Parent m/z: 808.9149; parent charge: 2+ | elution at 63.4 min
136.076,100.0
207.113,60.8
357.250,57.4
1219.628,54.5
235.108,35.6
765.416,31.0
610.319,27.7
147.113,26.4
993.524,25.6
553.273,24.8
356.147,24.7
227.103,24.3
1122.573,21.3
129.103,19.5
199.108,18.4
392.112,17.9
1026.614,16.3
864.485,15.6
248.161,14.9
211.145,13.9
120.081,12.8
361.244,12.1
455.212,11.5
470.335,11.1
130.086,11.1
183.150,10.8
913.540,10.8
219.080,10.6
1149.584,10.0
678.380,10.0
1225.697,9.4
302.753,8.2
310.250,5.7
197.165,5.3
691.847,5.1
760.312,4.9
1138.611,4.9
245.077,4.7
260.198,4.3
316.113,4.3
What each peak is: y1 147.113, y2 260.198, y3 357.250, y4 470.335, y8 913.540, y9 1026.614, b2 245.077, b3 392.112, y1-H2O 129.103, y1-NH3 130.086
Suggested sequence: DEM[Oxidation]AQLENSLLPLK 0.99
Chemical formula: C69H117N17O25S | Calculated monoisotopic mass: 1615.8127 Da | Explained intensity: 22% | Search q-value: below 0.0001 | Measured neutral mass: 1615.815 Da | Stretches of unproven order: D1-E2, A4-Q5, E7-L10

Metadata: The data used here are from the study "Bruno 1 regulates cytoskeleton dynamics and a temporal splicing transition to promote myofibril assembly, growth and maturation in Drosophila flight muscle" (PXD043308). Organism(s): Drosophila melanogaster. The sample: material: flight muscle. Proteins were proteolysed with trypsin. Which instrument and fragmentation? Q Exactive HF and HCD.